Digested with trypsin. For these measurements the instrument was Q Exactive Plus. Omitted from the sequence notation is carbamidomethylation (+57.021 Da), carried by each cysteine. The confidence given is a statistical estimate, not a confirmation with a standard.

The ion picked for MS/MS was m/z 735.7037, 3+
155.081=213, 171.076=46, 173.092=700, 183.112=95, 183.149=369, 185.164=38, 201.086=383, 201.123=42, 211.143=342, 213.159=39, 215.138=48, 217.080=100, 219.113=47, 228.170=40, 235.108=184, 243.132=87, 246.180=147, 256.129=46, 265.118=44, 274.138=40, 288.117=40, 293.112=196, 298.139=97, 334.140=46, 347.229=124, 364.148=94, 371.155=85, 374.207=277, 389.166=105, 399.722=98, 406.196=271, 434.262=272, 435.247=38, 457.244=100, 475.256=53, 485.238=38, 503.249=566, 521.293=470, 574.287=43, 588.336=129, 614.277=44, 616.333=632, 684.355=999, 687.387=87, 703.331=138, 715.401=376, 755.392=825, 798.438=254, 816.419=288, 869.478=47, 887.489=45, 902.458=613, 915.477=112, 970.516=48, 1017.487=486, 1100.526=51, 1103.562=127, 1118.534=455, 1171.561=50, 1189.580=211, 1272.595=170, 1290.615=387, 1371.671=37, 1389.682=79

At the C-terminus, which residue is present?
Residue: lysine (K).

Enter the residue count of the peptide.
Peptide length = 20 residues.

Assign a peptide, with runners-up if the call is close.
AEPLYELVTATDFAYSSTVK - confident

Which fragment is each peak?
684.355 y6, 755.392 y7, 173.092 a2, 616.333 internal PLYEL, 902.458 y8, 503.249 internal EPLY, 1017.487 y9, 521.293 y5, 1118.534 y10, 1290.615 y12, 201.086 b2, 715.401 internal PLYELV, 183.149 internal PL-CO, 211.143 internal PL, 816.419 b7, 374.207 internal PLY, 434.262 y4, 406.196 internal LYE, 1189.580 y11, 293.112 internal YE, 235.108 internal AY, 1272.595 y12-H2O, 246.180 y2, 703.331 b6, 347.229 y3, 915.477 b8, 389.166 internal TATD, 217.080 internal TD, 298.139 b3, 183.112 internal VT-H2O, 364.148 internal TDF, 243.132 internal EL, 1389.682 y13, 1100.526 y10-H2O, 1171.561 y11-H2O, 215.138 internal EL-CO, 219.113 internal FA, 334.140 internal DFA, 256.129 internal TAT-H2O, 887.489 a8, 265.118 internal YE-CO, 574.287 b5, 201.123 internal VT, 228.170 y2-H2O, 274.138 internal TAT, 288.117 internal ATD, 213.159 internal LV, 185.164 internal LV-CO, 1371.671 y13-H2O

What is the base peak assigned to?
m/z 684.355 is labelled y6, which refers to the last 6 residues (YSSTVK), charge 1+.